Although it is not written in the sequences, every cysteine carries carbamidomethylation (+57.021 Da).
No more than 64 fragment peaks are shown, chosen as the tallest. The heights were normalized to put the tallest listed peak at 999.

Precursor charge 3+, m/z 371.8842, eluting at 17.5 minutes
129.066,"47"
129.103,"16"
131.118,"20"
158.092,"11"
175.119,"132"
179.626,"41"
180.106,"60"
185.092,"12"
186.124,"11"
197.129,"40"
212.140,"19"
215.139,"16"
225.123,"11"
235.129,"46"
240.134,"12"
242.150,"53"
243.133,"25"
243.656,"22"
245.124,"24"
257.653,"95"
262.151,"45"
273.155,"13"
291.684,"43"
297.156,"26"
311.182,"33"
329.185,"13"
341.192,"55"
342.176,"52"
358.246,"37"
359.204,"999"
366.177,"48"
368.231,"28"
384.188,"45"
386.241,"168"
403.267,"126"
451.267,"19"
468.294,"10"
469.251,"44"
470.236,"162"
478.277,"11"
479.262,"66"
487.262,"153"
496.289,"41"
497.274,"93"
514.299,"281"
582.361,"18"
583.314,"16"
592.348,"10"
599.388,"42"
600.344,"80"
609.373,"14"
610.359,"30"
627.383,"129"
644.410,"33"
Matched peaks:
359.20: y3
514.30: b5
386.24: b4
470.24: y4-NH3
487.26: y4
175.12: y1
627.38: b6
257.65: b5^2
497.27: b5-NH3
600.34: y5
180.11: y3^2
341.19: y3-H2O
242.15: int IQ
342.18: y3-NH3
235.13: y4-H2O^2
262.15: y2
469.25: y4-H2O
599.39: a6
496.29: b5-H2O
358.25: a4
610.36: b6-NH3
368.23: b4-H2O
245.12: y2-NH3
583.31: y5-NH3
609.37: b6-H2O
329.19: y9^3
273.16: b3
185.09: int PS
186.12: b2
158.09: y1-NH3
Proposed peptide: KGSIQIQPSR
Assignment confidence: confident, 99%
Modifications: none; Bond coverage: 9 of 9; Measured neutral mass: 1112.631 Da; Order taken from the database: none

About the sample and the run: The sample: run type: standard. For these spectra the fragmentation method was HCD. Material: synthetic peptides.